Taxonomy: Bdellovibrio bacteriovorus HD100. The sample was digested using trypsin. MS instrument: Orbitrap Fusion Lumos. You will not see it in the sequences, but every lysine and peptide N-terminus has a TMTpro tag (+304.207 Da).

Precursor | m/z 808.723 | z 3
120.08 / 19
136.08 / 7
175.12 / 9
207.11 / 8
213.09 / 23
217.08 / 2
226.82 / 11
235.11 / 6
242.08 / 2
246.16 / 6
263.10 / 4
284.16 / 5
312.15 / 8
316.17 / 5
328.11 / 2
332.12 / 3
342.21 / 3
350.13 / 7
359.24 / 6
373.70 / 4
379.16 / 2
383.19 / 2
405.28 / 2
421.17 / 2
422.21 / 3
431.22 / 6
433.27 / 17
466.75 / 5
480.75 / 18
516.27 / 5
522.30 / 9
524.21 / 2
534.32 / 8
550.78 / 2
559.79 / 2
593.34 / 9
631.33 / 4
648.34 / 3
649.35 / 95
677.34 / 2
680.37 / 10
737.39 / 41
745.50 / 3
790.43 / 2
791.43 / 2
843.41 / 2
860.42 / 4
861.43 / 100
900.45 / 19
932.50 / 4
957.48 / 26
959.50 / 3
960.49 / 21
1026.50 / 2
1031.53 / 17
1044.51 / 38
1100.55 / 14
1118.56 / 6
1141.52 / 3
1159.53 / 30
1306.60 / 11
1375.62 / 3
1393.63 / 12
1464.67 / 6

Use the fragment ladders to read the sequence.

From precursor m/z 808.723 and charge 3+, the neutral mass comes to 2423.147 Da.

We read the y series from the C-terminus, starting from water plus a proton (19.018):
y1 175.12: +156.10 = R
y2 246.16: +71.04 = A
y3 359.24: +113.08 = L/I
y4 522.30: +163.06 = Y
y5 593.34: +71.04 = A
y6 680.37: +87.03 = S
y7 737.39: +57.02 = G
y8 900.45: +163.06 = Y
y9 957.48: +57.03 = G
y10 1044.51: +87.03 = S
y11 1159.53: +115.02 = D
y12 1306.60: +147.07 = F
y13 1393.63: +87.03 = S
y14 1464.67: +71.04 = A
Between the last y ion and the whole peptide (MH+): 959.48 = an unassigned stretch

b-ion ladder, read starting at the N-terminus, from a single proton (1.007):
b1 433.27: +432.26 = Q with the terminal +304.21
b2 534.32: +101.05 = T
b3 649.35: +115.03 = D
b5 861.43: +212.08 = a gap, perhaps D + P
b6 960.49: +99.06 = V
b7 1031.53: +71.04 = A
b8 1118.56: +87.03 = S

Reading, N- to C-terminus: QTD[212.08]VASFDSGYGSAYLAR (unresolved stretches are given as masses). Any L could be I.

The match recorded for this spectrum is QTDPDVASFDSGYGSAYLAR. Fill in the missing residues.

Gap 212.08 -> PD (212.080)
Total: 2423.157 Da calculated, 2423.147 Da from the precursor.

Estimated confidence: confident
Interpreted peaks: b5 (861.43), b3 (649.35), y7 (737.39), y10 (1044.51), y11 (1159.53), y9 (957.48), internal DP (213.09), b6 (960.49), immonium F (120.08), y8 (900.45), b7 (1031.53), b1 (433.27), b8-H2O (1100.55), y13 (1393.63), y12 (1306.60), y6 (680.37), y1 (175.12), y5 (593.34), y4 (522.30), b2 (534.32), internal SF-CO (207.11), internal PDV (312.15), internal SFD (350.13), immonium Y (136.08), b8 (1118.56), internal SF (235.11), y3 (359.24), y14 (1464.67), y2 (246.16), internal FD (263.10), a6 (932.50), b3-H2O (631.33), y11-H2O (1141.52), internal SFD-H2O (332.12), y3-NH3 (342.21), y13-H2O (1375.62), internal PDVA (383.19), internal DPD (328.11), internal YGSA (379.16), internal ASFD (421.17), internal TD (217.08), a1 (405.28), y10-H2O (1026.50), b5-H2O (843.41)